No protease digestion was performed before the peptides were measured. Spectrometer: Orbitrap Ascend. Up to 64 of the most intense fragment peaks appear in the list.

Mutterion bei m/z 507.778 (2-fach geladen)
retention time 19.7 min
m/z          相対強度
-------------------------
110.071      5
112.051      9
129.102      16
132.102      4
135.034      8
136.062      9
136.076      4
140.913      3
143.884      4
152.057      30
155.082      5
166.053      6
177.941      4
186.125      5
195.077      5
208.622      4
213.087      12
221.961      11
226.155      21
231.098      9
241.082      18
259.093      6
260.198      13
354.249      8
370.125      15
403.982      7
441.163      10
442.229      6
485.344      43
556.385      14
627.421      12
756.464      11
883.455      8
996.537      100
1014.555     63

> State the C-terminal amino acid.
Leucine or isoleucine [L/I].

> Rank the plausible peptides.
1. EEEAAPKKI (very high)

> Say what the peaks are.
132.10 [y1], 231.10 [a2], 241.08 [b2-H2O], 259.09 [b2], 260.20 [y2], 354.25 [internal PKK], 370.13 [b3-H2O], 441.16 [b4-H2O], 442.23 [b8^2+], 485.34 [y4], 556.39 [y5], 627.42 [y6], 756.46 [y7], 883.46 [b8], 1014.56 [p]

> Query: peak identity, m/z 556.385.
The annotation at m/z 556.385 is y5, which stands for the last 5 residues (APKKI), charge 1+.